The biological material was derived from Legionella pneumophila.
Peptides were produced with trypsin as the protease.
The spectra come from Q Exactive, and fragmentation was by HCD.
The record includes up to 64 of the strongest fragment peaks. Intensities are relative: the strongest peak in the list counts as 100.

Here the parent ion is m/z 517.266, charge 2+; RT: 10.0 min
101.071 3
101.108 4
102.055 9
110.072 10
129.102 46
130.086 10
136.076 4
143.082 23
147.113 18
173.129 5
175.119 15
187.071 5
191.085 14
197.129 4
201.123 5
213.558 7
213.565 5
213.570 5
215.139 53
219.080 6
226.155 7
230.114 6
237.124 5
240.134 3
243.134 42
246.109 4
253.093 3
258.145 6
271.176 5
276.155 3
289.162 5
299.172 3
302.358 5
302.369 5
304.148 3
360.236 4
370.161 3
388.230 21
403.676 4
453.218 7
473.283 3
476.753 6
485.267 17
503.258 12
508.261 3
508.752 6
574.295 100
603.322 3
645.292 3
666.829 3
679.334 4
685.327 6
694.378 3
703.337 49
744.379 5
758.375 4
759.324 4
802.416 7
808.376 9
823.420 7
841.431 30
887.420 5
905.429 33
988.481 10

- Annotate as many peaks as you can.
  m/z 147.113: y_1
m/z 276.155: y_2
m/z 679.334: y_5
m/z 808.376: y_6
m/z 905.429: y_7
m/z 453.218: y_7++
m/z 226.155: b_2
m/z 645.292: b_5
m/z 758.375: b_6
m/z 887.420: b_7
m/z 129.102: y_1-H2O
m/z 130.086: y_1-NH3
m/z 258.145: y_2-H2O
m/z 744.379: y_6-CH4SO
m/z 841.431: y_7-CH4SO
m/z 694.378: b_6-CH4SO
m/z 823.420: b_7-CH4SO
m/z 101.108: a_1
m/z 485.267: prec-CH4SO++
m/z 508.261: prec-H2O++
m/z 508.752: prec-NH3++
m/z 102.055: E immonium

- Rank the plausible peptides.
  KPEE[Methyl]M[Oxidation]LEK
Certainty: good, 85%
Competing matches: KPE[Methyl]EM[Oxidation]LEK (speculative, 5%)

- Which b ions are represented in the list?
  b2, b5, b6 and b7.